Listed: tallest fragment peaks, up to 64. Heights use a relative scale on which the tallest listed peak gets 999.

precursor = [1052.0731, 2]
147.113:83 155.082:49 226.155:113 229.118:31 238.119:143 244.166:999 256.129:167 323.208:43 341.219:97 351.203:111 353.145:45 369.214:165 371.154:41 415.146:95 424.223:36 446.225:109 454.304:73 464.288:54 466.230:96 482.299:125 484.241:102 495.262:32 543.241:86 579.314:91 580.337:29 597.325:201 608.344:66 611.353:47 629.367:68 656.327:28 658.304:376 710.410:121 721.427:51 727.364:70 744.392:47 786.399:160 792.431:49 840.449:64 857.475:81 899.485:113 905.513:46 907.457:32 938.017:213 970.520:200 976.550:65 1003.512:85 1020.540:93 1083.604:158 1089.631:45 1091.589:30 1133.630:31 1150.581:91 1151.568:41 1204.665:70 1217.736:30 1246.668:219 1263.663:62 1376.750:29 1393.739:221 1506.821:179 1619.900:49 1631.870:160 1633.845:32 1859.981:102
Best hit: IDPGTILFYLALKPDSDPK
Confidence in the match: 99%
Monoisotopic mass: 2102.1300 Da | Precursor mass error: +0.8 ppm | Share of listed intensity explained: 76% | Bonds covered: 13 of 18 | Species: Myxococcus xanthus | Residues the ladder does not order: I1-D2, P3-T5, P14-D15, S16-D17
Interpreted peaks: [(244.17, "y2"), (658.30, "y6"), (1393.74, "y12"), (1246.67, "y11"), (938.02, "y17++"), (597.33, "b6"), (970.52, "y9"), (1506.82, "y13"), (256.13, "PGT internal"), (369.21, "PGTI internal"), (786.40, "y7"), (1083.60, "y10"), (238.12, "PGT-H2O internal"), (482.30, "PGTIL internal"), (710.41, "b7"), (226.16, "y2-H2O"), (899.49, "y8"), (446.23, "y4"), (484.24, "b5"), (1859.98, "b17"), (466.23, "b5-H2O"), (415.15, "PDSD internal"), (1020.54, "b9"), (579.31, "b6-H2O"), (543.24, "y5-H2O"), (147.11, "y1"), (857.48, "b8"), (1204.67, "b11"), (629.37, "PGTILF internal"), (155.08, "PG internal"), (1619.90, "y14"), (371.15, "DPGT internal"), (424.22, "LFY internal"), (495.26, "FYLA internal"), (1133.63, "b10"), (229.12, "b2")]

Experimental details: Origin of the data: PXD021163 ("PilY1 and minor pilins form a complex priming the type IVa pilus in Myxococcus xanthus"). Biological source: Myxococcus xanthus DK 1622. The sample: strain: DK1622 derivative. The digestion used trypsin. The mass spectrometer was Q Exactive.